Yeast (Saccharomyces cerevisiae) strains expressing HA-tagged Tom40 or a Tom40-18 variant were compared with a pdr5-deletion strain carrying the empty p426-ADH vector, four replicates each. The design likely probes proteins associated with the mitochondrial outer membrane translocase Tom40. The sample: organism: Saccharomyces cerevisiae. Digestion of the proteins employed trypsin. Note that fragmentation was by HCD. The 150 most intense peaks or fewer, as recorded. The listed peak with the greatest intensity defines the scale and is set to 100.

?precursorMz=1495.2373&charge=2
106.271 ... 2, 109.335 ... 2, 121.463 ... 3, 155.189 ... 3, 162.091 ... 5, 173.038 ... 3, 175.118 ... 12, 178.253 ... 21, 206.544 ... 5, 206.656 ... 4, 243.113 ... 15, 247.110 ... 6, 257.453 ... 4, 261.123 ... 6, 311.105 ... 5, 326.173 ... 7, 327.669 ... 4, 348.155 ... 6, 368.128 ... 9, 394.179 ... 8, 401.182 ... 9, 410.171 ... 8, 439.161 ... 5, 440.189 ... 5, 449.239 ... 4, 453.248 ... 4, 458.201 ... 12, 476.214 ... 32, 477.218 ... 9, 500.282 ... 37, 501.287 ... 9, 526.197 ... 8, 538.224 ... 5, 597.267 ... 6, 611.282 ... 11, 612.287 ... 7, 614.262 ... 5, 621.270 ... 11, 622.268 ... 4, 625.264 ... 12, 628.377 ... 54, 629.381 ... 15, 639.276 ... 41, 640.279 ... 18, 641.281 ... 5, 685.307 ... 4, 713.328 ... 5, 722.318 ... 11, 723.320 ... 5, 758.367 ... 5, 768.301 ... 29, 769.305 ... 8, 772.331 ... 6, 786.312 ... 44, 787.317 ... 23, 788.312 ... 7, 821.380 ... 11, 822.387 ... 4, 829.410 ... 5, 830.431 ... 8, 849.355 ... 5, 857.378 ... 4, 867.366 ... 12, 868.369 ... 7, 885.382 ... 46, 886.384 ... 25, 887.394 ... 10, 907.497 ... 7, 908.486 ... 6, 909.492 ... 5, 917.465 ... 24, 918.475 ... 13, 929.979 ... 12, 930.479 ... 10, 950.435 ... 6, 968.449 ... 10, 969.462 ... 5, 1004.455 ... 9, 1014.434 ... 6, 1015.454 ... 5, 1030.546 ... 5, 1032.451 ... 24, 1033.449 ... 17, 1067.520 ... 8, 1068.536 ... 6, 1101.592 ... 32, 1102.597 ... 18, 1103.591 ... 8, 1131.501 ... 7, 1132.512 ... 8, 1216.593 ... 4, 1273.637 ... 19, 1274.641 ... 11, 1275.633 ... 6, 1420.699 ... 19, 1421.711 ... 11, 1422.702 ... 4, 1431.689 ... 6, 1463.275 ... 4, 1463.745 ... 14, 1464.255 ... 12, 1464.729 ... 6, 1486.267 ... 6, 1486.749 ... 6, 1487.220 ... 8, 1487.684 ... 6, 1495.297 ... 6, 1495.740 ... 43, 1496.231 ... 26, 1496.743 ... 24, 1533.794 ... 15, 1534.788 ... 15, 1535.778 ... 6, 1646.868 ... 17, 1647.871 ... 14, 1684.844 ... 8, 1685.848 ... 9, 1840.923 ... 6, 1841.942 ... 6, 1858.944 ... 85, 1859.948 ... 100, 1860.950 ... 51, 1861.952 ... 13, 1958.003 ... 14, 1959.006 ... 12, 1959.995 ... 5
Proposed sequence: [Acetyl]-FASAGYM[Oxidation]VFVPDILFGDAISSDKPIDR - 90%
PTMs: acetylation on the N-terminus and oxidation on M7; Chemical formula: C137H205N31O42S; Calculated mass: 2988.4579 Da; Bonds covered: 19 of 26
Fragment ions:
162.091 → a1
175.118 → y1
243.113 → b2-H2O
247.110 → internal-M[Oxidation]V
261.123 → b2
311.105 → internal-YM[Oxidation]
326.173 → internal-PDI
348.155 → b3
368.128 → internal-GYM[Oxidation]
394.179 → internal-M[Oxidation]VF
401.182 → b4-H2O
410.171 → internal-YM[Oxidation]V
439.161 → internal-AGYM[Oxidation]
458.201 → b5-H2O
476.214 → b5
477.218 → b5 13C
500.282 → y4
501.287 → y4 13C
611.282 → a6
612.287 → a6 13C
621.270 → b6-H2O
622.268 → b6-H2O 13C
628.377 → y5
629.381 → y5 13C
639.276 → b6
640.279 → b6 13C
641.281 → b6 13C2
768.301 → b7-H2O
769.305 → b7-H2O 13C
786.312 → b7
787.317 → b7 13C
821.380 → b8-CH4SO
822.387 → b8-CH4SO 13C
830.431 → y7
867.366 → b8-H2O
868.369 → b8-H2O 13C
885.382 → b8
886.384 → b8 13C
887.394 → b8 13C2
917.465 → y8
918.475 → y8 13C
929.979 → y17++
930.479 → y17++ 13C
968.449 → b9-CH4SO
1004.455 → a9
1014.434 → b9-H2O
1030.546 → y9
1032.451 → b9
1033.449 → b9 13C
1067.520 → b10-CH4SO
1101.592 → y10
1102.597 → y10 13C
1103.591 → y10 13C2
1131.501 → b10
1132.512 → b10 13C
1273.637 → y12
1274.641 → y12 13C
1275.633 → y12 13C2
1420.699 → y13
1421.711 → y13 13C
1533.794 → y14
1534.788 → y14 13C
1535.778 → y14 13C2
1646.868 → y15
1647.871 → y15 13C
1840.923 → y17-H2O
1841.942 → y17-H2O 13C
1858.944 → y17
1859.948 → y17 13C
1860.950 → y17 13C2
1861.952 → y17 13C3
1958.003 → y18
1959.006 → y18 13C
1959.995 → y18 13C2